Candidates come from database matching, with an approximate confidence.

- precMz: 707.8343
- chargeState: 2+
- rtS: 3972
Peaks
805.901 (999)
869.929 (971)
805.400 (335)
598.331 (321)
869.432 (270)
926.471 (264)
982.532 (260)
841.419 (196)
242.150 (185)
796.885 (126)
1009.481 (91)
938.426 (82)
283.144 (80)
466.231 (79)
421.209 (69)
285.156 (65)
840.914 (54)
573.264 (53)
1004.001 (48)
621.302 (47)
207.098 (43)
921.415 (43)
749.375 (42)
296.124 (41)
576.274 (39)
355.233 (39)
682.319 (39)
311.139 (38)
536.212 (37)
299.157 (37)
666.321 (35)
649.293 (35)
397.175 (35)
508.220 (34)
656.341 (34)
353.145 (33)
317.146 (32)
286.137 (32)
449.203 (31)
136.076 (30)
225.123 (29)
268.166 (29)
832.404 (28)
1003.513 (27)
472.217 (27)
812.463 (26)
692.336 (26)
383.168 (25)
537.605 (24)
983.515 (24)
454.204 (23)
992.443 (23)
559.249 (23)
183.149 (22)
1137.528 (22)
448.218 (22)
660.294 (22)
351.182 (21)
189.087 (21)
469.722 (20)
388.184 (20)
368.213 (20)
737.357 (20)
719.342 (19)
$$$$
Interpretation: YFAGNLASGGAAGATS
Confidence in the match: 90%
Not ruled out: none close
Chemical formula: C61H91N17O22
Mass error: +1.1 ppm
Intensity explained: 13%
Bonds covered: 7 of 15
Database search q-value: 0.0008
Specificity: one end was not made by the enzyme
Residues the ladder does not order: Y1-F2, A3-L6, S8-G10, A12-G13, T15-S16
Labelled peaks: 207.098 -> y2 | 311.139 -> b2 | 666.321 -> b6 | 737.357 -> b7 | 938.426 -> b10 | 1009.481 -> b11 | 1137.528 -> b13 | 189.087 -> y2-H2O | 317.146 -> y4-H2O | 388.184 -> y5-H2O | 573.264 -> y8-H2O | 660.294 -> y9-H2O | 536.212 -> b5-NH3 | 649.293 -> b6-NH3 | 719.342 -> b7-H2O | 921.415 -> b10-NH3 | 992.443 -> b11-NH3 | 283.144 -> a2 | 136.076 -> Imm-Y

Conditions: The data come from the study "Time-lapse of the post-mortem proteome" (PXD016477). Sample origin: Mus musculus. The sample: strain: CBB6F1; material: mandible (dentary); genotype: wild type; treatment: post-mortem at 21 °C; time: 24 h post-mortem. Proteolytic enzyme: trypsin. Measured on Q Exactive.